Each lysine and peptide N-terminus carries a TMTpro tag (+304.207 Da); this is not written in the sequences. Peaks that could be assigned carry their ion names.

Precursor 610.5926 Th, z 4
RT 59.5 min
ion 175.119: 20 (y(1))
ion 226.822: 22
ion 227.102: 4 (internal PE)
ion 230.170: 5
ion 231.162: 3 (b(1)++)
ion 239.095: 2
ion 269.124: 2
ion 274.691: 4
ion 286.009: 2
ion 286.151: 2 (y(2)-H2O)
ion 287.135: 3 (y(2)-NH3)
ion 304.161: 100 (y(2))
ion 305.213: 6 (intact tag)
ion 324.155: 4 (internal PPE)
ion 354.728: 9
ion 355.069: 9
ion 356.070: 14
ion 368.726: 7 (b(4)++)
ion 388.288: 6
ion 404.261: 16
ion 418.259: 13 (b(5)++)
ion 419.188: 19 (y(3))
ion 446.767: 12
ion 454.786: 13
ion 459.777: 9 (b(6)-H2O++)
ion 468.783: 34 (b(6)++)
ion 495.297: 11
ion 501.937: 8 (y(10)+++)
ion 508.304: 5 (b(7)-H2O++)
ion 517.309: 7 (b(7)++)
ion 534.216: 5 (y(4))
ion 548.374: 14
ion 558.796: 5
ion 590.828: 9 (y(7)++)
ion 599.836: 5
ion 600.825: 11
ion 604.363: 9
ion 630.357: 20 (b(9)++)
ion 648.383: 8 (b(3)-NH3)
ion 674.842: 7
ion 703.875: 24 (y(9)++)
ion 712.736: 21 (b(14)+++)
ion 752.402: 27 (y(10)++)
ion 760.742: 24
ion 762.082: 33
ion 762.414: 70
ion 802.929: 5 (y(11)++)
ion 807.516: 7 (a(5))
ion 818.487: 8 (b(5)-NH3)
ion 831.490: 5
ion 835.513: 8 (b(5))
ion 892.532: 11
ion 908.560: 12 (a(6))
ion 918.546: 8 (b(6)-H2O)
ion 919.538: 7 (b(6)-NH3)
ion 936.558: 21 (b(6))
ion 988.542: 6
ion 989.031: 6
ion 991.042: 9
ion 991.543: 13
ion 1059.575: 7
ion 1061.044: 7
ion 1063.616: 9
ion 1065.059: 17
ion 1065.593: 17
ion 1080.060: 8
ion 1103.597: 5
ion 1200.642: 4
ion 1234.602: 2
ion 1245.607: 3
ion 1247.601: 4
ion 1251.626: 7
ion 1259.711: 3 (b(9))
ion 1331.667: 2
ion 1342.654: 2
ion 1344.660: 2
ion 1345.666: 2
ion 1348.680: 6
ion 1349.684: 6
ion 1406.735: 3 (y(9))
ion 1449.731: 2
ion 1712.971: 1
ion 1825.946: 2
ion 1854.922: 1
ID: RGFAVTPPELTKDDER
ID confidence: high
Alternatives: nothing close
Modified residues: only the fixed ones; Calculated monoisotopic mass: 2438.3415 Da; Error: -0.1 ppm; Share of listed intensity explained: 48%; Order not fixed by the main ion series: G2-A4, P8-E9, L10-K12

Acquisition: The peptides come from proteins digested with trypsin. MS instrument: Orbitrap Fusion Lumos.